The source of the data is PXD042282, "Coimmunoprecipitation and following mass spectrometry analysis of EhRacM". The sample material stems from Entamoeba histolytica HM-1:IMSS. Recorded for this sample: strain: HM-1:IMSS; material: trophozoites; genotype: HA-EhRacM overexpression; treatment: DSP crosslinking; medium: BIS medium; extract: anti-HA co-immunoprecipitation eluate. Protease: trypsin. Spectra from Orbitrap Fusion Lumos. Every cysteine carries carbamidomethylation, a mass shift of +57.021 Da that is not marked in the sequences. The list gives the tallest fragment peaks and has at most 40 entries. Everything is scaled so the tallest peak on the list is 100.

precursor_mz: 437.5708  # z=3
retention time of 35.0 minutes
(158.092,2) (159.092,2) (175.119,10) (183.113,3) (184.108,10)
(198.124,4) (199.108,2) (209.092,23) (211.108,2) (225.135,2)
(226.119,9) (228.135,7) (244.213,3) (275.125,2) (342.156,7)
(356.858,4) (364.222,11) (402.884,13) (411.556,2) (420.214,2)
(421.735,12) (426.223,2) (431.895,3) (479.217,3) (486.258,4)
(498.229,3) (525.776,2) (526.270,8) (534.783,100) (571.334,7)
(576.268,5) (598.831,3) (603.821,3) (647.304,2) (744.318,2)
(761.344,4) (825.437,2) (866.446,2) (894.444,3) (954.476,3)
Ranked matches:
  NKPEDRPWLR [0.99]
PTMs: none; Chemical formula: C58H91N19O16; Calculated monoisotopic mass: 1309.6891 Da; Mass error: +1.1 ppm; Bond coverage: 7 of 9; Stretches of unproven order: P7-L9
Peak annotations: y1-NH3+ (158.092); imm W (159.092); y1+ (175.119); b2-H2O+ (225.135); b2-NH3+ (226.119); y8+++ (356.858); y5++ (364.222); y6++ (421.735); parent-NH3+++ (431.895); y7++ (486.258); int PEDR (498.229); y8-H2O++ (525.776); y8-NH3++ (526.270); y8++ (534.783); y4+ (571.334); y9++ (598.831); y6-NH3+ (825.437); y7-NH3+ (954.476)